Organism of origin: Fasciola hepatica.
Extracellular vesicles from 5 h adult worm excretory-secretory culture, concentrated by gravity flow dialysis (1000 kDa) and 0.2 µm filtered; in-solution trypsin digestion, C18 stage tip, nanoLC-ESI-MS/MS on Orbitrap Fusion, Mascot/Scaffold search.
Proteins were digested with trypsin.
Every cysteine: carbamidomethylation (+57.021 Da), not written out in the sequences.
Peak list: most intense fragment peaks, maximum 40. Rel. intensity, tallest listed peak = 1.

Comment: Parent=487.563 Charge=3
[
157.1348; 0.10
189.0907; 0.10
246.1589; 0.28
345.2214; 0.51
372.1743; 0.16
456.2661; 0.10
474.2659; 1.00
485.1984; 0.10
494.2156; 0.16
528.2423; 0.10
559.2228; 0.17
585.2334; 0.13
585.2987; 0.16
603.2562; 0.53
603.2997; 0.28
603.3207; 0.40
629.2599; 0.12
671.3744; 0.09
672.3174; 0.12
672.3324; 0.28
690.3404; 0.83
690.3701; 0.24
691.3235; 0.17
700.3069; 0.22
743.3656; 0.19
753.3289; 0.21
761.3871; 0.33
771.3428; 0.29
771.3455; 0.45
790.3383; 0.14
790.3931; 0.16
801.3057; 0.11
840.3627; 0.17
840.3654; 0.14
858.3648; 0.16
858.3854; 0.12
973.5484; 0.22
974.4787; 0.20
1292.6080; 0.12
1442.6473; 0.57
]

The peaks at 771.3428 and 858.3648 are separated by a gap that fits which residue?
A residue mass of 87.0320, that of serine (S), matches the observed gap of 87.0220.

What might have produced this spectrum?
SGHTYGPASEEVAR, near certain, 99%

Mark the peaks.
mz,ion
246.1589,y2
345.2214,y3
474.2659,y4
485.1984,b10-H2O++
494.2156,b10++
585.2334,b6-H2O
585.2987,y5-H2O
603.2562,b6
603.2997,y5
672.3324,y6-H2O
690.3404,y6
700.3069,b7
743.3656,y7-H2O
753.3289,b8-H2O
761.3871,y7
771.3428,b8
840.3627,b9-H2O
858.3648,b9

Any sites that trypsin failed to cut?
It has none.

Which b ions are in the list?
b6, b7, b8, b9 and b10.

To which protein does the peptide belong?
Phosphodiesterase-nucleotide pyrophosphatase (D915_001731, A0A4E0S3H1), residues 254 to 267.